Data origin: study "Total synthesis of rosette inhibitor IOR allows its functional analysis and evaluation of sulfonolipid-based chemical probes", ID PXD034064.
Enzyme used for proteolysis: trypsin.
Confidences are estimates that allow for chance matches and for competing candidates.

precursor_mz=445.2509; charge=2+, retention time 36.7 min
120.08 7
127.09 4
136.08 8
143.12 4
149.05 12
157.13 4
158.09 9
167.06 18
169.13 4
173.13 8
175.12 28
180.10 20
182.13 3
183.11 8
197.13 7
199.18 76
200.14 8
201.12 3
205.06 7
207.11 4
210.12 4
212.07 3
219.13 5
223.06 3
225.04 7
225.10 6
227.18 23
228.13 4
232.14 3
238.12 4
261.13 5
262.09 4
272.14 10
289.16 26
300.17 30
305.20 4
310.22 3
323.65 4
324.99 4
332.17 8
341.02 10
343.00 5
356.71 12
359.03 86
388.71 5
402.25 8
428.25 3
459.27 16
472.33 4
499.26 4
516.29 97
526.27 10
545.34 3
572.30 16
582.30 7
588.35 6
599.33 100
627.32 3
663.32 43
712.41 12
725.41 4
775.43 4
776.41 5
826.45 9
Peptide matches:
1) LLM[Oxidation]GGIGGR: 99%
Modified residues: oxidation on M3
Theoretical neutral mass: 888.4851 Da
Mass error: +2.4 ppm
Stretches of unproven order: none
Peak labels:
158.09	y1-NH3+
175.12	y1+
199.18	a2+
205.06	int(M[Oxidation]G)
227.18	b2+
228.13	int(GGI)
232.14	y2+
261.13	int(LM[Oxidation])
262.09	int(M[Oxidation]GG)
272.14	y3-NH3+
289.16	y3+
300.17	y7-CH4SO++
310.22	b3-CH4SO+
323.65	y7-NH3++
332.17	y7++
356.71	y8-CH4SO++
388.71	y8++
402.25	y4+
459.27	y5+
499.26	y6-NH3+
516.29	y6+
599.33	y7-CH4SO+
663.32	y7+
712.41	y8-CH4SO+
776.41	y8+